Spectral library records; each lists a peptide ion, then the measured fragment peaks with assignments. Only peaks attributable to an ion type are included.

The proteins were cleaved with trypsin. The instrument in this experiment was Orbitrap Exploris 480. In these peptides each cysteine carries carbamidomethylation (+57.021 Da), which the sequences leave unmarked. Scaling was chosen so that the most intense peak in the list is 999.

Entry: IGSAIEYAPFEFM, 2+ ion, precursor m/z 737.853
'120.081' '999' "imm(F)" / '374.171' '400' "internal-PFE" / '297.127' '327' "y2" / '150.058' '319' "y1" / '245.129' '186' "internal-PF" / '670.290' '156' "y5" / '805.409' '140' "b8" / '217.134' '127' "internal-PF-CO" / '329.182' '112' "b4" / '521.238' '103' "internal-PFEF" /
'445.209' '95' "internal-APFE" / '787.397' '94' "b8-H2O" / '277.119' '80' "internal-FE" / '249.124' '71' "internal-FE-CO" / '311.172' '68' "b4-H2O" / '301.187' '62' "a4" / '734.372' '61' "b7" / '571.308' '54' "b6" / '777.414' '53' "a8" / '136.076' '53' "imm(Y)" /
'477.233' '50' "internal-AIEY" / '364.151' '38' "internal-EYA" / '553.298' '37' "b6-H2O" / '414.271' '33' "a5" / '169.097' '32' "internal-AP" / '198.087' '32' "internal-GSA-H2O" / '243.134' '30' "internal-IE" / '1049.525' '28' "b10" / '741.327' '24' "y6" / '258.146' '24' "b3" /
'406.197' '24' "internal-IEY" / '442.265' '23' "b5" / '424.255' '22' "b5-H2O" / '259.108' '22' "internal-FE-H2O" / '424.186' '22' "internal-FEF" / '216.098' '22' "internal-GSA" / '240.134' '22' "b3-H2O" / '316.165' '21' "internal-APF" / '171.112' '20' "b2"
Confidence: firm, 99%

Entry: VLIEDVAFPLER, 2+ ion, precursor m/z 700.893
'1075.541' '999' "y9" / '120.081' '916' "imm(F)" / '732.402' '726' "y6" / '946.500' '695' "y8" / '1188.624' '680' "y10" / '213.160' '514' "b2" / '831.472' '468' "y7" / '185.165' '433' "a2" / '175.119' '400' "y1" / '661.365' '389' "y5" /
'514.298' '318' "y4" / '358.161' '148' "internal-IED"
Confidence: firm, 99%

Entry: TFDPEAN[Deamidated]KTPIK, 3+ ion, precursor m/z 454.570
'998.552' '999' "y9" / '221.129' '877' "a2" / '120.081' '691' "imm(F)" / '129.102' '495' "y1-H2O" / '772.456' '477' "y7" / '701.419' '406' "y6" / '147.113' '369' "y1" / '901.498' '338' "y8" / '130.086' '232' "y1-NH3" / '357.250' '229' "y3" /
'458.297' '174' "y4" / '586.391' '157' "y5" / '342.130' '142' "internal-DPE" / '980.543' '109' "y9-H2O" / '1113.578' '99' "y10" / '413.166' '96' "internal-DPEA" / '883.489' '91' "y8-H2O" / '298.140' '89' "internal-PEA" / '249.123' '81' "b2"
Confidence: firm, 99%